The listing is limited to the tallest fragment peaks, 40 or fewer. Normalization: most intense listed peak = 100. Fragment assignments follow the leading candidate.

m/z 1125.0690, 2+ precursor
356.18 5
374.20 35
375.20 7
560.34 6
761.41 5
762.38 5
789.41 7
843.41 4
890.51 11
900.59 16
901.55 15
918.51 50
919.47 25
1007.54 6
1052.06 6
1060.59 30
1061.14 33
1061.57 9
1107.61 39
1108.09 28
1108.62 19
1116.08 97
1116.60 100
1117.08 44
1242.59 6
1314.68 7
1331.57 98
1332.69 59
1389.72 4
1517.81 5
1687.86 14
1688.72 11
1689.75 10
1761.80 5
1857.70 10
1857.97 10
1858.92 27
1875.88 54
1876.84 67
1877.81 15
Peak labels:
ion	m/z
y_3	374.20
y_5	560.34
y_9	1007.54
y_12	1331.57
y_16	1687.86
y_19++	1060.59
b_7	789.41
b_8	918.51
b_11	1242.59
b_12	1389.72
b_13	1517.81
b_17	1875.88
y_3-H2O	356.18
y_8-NH3	843.41
y_12-NH3	1314.68
b_8-H2O	900.59
b_17-H2O	1857.97
b_17-NH3	1858.92
a_7	761.41
a_8	890.51
prec-H2O++	1116.08
y_3 M+1	375.20
b_8 M+1	919.47
y_12 M+1	1332.69
y_16 M+1	1688.72
b_17 M+1	1876.84
Suggested sequence: ELYRGGLEPINFQTAADQAR [fairly high, 90%]
Cleavages seen: 9 of 19
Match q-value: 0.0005
From protein: Ovalbumin (SERPINB14, P01012)
Location: 124-143
Taxon: Gallus gallus
Measured neutral mass: 2248.123 Da

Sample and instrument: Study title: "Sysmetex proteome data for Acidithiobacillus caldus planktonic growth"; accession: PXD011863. The sample derives from Acidithiobacillus caldus. Experimental condition: material: planktonic cells. For digestion, trypsin was used. These spectra were measured on LTQ Orbitrap Elite. Fragment tolerance: 0.5 m/z.